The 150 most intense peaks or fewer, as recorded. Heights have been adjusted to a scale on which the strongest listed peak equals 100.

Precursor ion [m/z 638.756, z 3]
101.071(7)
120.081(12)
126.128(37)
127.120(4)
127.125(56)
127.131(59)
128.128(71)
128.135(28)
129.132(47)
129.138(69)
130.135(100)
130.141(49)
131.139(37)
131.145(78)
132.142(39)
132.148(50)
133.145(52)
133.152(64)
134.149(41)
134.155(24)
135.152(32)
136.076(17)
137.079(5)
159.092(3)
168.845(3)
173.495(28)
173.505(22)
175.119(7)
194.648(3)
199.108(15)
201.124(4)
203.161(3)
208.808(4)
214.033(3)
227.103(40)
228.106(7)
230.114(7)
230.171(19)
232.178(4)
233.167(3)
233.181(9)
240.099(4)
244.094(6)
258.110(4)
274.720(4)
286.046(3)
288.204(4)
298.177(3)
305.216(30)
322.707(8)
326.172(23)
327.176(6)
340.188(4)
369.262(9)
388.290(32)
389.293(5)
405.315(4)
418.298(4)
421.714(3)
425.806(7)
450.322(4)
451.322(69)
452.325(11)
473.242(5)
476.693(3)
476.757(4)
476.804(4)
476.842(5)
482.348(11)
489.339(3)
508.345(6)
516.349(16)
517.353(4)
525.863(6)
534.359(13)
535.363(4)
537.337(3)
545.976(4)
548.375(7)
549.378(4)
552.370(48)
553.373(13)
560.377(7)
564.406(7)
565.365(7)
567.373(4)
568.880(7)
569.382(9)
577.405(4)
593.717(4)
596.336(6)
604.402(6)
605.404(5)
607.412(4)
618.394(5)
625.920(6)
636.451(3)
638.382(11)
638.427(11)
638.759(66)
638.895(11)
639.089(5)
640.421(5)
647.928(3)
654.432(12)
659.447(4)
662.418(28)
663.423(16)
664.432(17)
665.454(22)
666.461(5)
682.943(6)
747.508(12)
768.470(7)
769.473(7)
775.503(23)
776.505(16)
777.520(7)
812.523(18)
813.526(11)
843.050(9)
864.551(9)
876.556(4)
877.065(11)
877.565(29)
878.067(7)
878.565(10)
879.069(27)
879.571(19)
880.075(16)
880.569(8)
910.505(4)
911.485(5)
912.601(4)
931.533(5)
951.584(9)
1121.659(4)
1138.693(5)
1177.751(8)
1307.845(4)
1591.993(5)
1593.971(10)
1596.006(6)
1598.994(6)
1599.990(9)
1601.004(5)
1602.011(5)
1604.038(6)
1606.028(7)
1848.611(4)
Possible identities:
- [+304.2071]-K[+304.2071]LLSSLGGVK[+304.2071]	very strong
Theoretical neutral mass: 1913.2495 Da | Cleavages seen: 9 of 9 | Protein match: Stalled ribosome sensor GCN1 (Gcn1, E9PVA8) | Taxon: Mus musculus | Order not shown by the fragments: none
Ions assigned:
130.135 → reporter ion
131.145 → reporter ion
128.128 → reporter ion
129.138 → reporter ion
451.322 → y1
638.759 → prec(3+)
133.152 → reporter ion
127.131 → reporter ion
127.125 → reporter ion
133.145 → reporter ion
132.148 → reporter ion
130.141 → reporter ion
129.132 → reporter ion
134.149 → reporter ion
132.142 → reporter ion
126.128 → reporter ion
131.139 → reporter ion
135.152 → reporter ion
305.216 → intact tag
128.135 → reporter ion
134.155 → reporter ion
664.432 → y4
654.432 → b7(2+)
482.348 → b3(2+)
452.325 → y1 iso1
951.584 → y7
864.551 → y6
369.262 → b1(2+)
569.382 → b5(2+)
1177.751 → y9
560.377 → b5-H2O(2+)
425.806 → b2(2+)
777.520 → y5
625.920 → b6(2+)
682.943 → b8(2+)
525.863 → b4(2+)
639.089 → prec(3+) iso1
127.120 → reporter ion
607.412 → y3
1307.845 → b7

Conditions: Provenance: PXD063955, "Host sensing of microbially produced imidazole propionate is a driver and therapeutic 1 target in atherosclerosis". The sample under study is from Mus musculus. The peptides come from proteins digested with trypsin. The mass spectrometer used was Orbitrap Fusion, with HCD as the fragmentation method.